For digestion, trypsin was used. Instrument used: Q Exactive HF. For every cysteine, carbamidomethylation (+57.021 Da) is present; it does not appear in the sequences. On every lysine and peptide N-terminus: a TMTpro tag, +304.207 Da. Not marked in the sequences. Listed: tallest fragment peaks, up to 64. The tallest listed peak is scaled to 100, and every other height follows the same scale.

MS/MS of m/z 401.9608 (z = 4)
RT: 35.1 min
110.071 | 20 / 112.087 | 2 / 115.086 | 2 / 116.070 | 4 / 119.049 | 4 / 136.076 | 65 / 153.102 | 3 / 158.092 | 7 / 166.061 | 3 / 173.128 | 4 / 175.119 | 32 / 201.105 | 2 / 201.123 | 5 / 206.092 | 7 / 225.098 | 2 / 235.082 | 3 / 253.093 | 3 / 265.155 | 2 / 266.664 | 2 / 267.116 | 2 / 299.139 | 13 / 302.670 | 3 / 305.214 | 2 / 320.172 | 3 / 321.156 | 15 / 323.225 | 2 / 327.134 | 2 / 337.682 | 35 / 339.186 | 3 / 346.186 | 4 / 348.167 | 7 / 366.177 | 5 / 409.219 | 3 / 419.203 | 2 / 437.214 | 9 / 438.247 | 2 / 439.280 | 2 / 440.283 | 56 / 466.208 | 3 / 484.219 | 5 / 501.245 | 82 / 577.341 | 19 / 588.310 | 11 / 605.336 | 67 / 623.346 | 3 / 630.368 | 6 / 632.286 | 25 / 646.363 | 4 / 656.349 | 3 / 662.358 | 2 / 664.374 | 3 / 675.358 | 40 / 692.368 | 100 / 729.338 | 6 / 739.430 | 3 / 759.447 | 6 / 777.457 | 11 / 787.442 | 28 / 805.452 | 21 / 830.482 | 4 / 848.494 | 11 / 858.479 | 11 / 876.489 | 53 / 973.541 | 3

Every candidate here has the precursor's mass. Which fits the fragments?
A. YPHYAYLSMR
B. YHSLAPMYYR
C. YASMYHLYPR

YHSLAPMYYR (B). Matched fragment ions of the b and y series: 1 for A, 9 for B and 1 for C.

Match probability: 99%
Peaks accounted for:
110.071 → Imm-H
112.087 → Imm-R-NH3
136.076 → Imm-Y
158.092 → y1-NH3
173.128 → int(SL-CO)
175.119 → y1
201.123 → int(SL)
225.098 → int(HS)
299.139 → int(YY-CO)
305.214 → intact tag
320.172 → y2-H2O
321.156 → y2-NH3
327.134 → int(YY)
337.682 → b3-H2O++
409.219 → int(HSLA)
440.283 → a1
484.219 → y3-NH3
501.245 → y3
577.341 → a2
605.336 → b2
632.286 → y4
664.374 → a3
692.368 → b3
729.338 → y5
777.457 → a4
787.442 → b4-H2O
805.452 → b4
848.494 → a5
858.479 → b5-H2O
876.489 → b5
973.541 → b6